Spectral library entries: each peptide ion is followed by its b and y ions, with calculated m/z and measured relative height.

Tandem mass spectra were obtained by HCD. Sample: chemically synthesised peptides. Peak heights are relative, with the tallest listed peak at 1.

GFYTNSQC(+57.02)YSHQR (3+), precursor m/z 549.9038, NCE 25
175.119;0.02 y1
205.097;0.11 b2
303.178;0.03 y2
368.160;0.04 b3
425.685;0.02 y6²⁺
440.236;0.02 y3
469.208;0.02 b4
489.714;0.02 y7²⁺
527.268;0.04 y4
533.230;0.13 y8²⁺
590.252;0.33 y9²⁺
640.775;0.63 y10²⁺
690.332;0.03 y5
722.307;1.00 y11²⁺
850.362;0.06 y6
978.421;0.02 y7
1065.453;0.02 y8

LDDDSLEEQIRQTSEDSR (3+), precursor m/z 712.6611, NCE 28
229.118;0.34 b2
262.151;0.34 y2
344.145;0.11 b3
377.178;0.02 y3
459.172;0.10 b4
489.734;0.09 y8²⁺
546.204;0.06 b5
546.276;0.05 y9²⁺
593.253;0.03 y5
610.305;0.10 y10²⁺
657.812;0.01 b11²⁺
659.288;0.03 b6
674.826;0.27 y11²⁺
694.300;0.02 y6
721.842;0.01 b12²⁺
739.348;0.59 y12²⁺
788.331;0.01 b7
795.890;0.38 y13²⁺
822.359;0.03 y7
839.406;0.51 y14²⁺
896.919;0.30 y15²⁺
954.432;1.00 y16²⁺
1011.946;0.70 y17²⁺

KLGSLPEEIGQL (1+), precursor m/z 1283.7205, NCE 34
242.186;0.02 b2
260.160;0.03 y2
299.208;0.03 b3
317.182;0.06 y3
386.240;0.03 b4
430.266;0.07 y4
499.324;0.44 b5
559.309;0.05 y5
596.377;0.04 b6
725.419;0.21 b7
785.404;1.00 y7
854.462;0.42 b8
898.488;0.08 y8
967.546;0.44 b9
1024.567;0.12 b10
1042.542;0.03 y10
1152.626;0.19 b11
1155.626;0.02 y11

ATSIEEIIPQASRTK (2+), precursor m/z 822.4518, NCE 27
248.160;0.01 y2
260.124;0.01 b3
373.208;0.03 b4
491.294;0.03 y4
502.251;0.03 b5
562.331;0.03 y5
571.830;0.02 y10²⁺
631.293;0.11 b6
636.351;0.04 y11²⁺
690.389;0.02 y6
692.893;0.04 y12²⁺
736.409;0.11 y13²⁺
744.377;0.20 b7
786.933;0.02 y14²⁺
787.442;1.00 y7
857.461;0.08 b8
900.526;0.29 y8
1013.610;0.12 y9
1142.653;0.12 y10
1271.695;0.12 y11

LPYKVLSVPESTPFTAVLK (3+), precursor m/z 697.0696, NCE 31
147.113;0.12 y1
211.144;0.08 b2
260.197;0.11 y2
359.265;0.05 y3
374.207;0.02 b3
388.239;0.31 y7²⁺
430.302;0.03 y4
438.763;0.03 y8²⁺
502.302;0.06 b4
531.350;0.10 y5
563.829;0.02 b10²⁺
595.327;0.74 y11²⁺
601.371;0.12 b5
678.419;0.12 y6
714.455;0.09 b6
775.471;1.00 y7
801.487;0.22 b7
876.519;0.13 y8
900.555;0.73 b8
963.551;0.53 y9
1092.594;0.19 y10
1126.651;0.03 b10
1189.646;0.33 y11